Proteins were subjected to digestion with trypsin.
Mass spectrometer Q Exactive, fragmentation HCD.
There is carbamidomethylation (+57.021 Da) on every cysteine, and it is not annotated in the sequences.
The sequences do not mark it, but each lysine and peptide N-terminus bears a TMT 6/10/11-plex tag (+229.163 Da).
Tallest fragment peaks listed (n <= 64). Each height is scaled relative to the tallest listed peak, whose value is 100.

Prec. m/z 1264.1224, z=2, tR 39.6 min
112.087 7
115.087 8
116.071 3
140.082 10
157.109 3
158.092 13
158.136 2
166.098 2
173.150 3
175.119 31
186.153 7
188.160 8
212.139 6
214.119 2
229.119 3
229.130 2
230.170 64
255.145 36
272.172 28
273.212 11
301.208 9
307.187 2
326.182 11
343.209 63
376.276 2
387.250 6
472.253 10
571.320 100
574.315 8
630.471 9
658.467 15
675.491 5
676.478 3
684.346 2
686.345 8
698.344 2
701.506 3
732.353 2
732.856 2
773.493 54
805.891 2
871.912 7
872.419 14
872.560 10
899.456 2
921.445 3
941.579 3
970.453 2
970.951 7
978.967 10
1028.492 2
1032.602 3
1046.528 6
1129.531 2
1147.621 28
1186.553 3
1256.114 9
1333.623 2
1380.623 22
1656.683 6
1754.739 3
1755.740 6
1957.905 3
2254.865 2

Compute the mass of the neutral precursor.
Multiplying (m/z − 1.00728) by 2 gives a neutral mass of 2526.230 Da.

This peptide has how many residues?
18 residues in total.

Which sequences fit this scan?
{"AKDVCDSCSFNVDVEAPR": "almost certain, 99%"}

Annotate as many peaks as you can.
571.320: y5, 230.170: tag ion, 343.209: y3, 773.493: b3, 255.145: y2-NH3, 175.119: y1, 272.172: y2, 1147.621: b6, 1380.623: y12, 658.467: b2, 872.419: b11²⁺ 13C, 158.092: y1-NH3, 326.182: y3-NH3, 273.212: a1, 472.253: y4, 978.967: b13²⁺, 872.560: b4, 301.208: b1, 630.471: a2, 686.345: y6, 871.912: b11²⁺, 112.087: immonium R-NH3, 1046.528: y9, 921.445: b12²⁺, 1032.602: b5, 157.109: y1-H2O, 229.119: internal-VE, 1754.739: y15, 899.456: y8, 805.891: b10-H2O²⁺, 970.453: b13-NH3²⁺, 1028.492: b14²⁺, 732.856: b9-NH3²⁺, 214.119: internal-NV, 732.353: b9-H2O²⁺

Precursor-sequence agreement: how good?
The calculated value is m/z 1264.1197, and the resulting error is +2.1 ppm.